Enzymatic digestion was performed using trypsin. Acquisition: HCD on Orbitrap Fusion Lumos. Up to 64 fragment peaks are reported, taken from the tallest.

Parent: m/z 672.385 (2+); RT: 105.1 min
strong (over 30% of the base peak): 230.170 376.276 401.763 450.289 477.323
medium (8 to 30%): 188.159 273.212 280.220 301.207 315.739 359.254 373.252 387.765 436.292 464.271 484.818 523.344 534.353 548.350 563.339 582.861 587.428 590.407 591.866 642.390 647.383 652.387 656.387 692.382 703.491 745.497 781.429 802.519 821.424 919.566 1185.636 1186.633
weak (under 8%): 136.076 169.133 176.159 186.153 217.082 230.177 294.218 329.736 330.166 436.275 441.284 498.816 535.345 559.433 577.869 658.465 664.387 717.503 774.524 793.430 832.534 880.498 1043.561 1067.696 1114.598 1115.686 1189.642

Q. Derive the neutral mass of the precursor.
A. In daltons, 1342.755, from (m/z − 1.00728) × 2.

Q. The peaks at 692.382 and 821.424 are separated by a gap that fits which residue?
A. gap=129.042; residue=glutamate (E); residue mass=129.043

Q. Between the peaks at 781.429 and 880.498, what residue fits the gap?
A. Observed difference: 99.069. Matching residue: valine (V). Residue mass: 99.068.

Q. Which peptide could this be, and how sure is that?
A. [+229.1629]-AYVEEFK[+229.1629]
Conf.: 0.99

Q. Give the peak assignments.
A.
imm. Y: 136.076
cleaved tag: 230.170
a1: 273.212
b1: 301.207
y1: 376.276
a2: 436.275
b2: 464.271
y2: 523.344
a3: 535.345
b3: 563.339
y3: 652.387
a4: 664.387
b4: 692.382
y4: 781.429
a5: 793.430
b5: 821.424
y5: 880.498
y6: 1043.561

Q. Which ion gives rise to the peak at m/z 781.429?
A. You are looking at y4 at m/z 781.429, which corresponds to the last 4 residues (EEFK), charge 1+.

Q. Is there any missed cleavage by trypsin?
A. Zero missed sites.

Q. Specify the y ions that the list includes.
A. y1, y2, y3, y4, y5 and y6.

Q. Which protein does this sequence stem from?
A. Peptidase M1 leukotriene A4 hydrolase/aminopeptidase C-terminal domain-containing protein (A0A8D0PTZ9), residues 440 to 446; it is shared, with other genes numbering 4.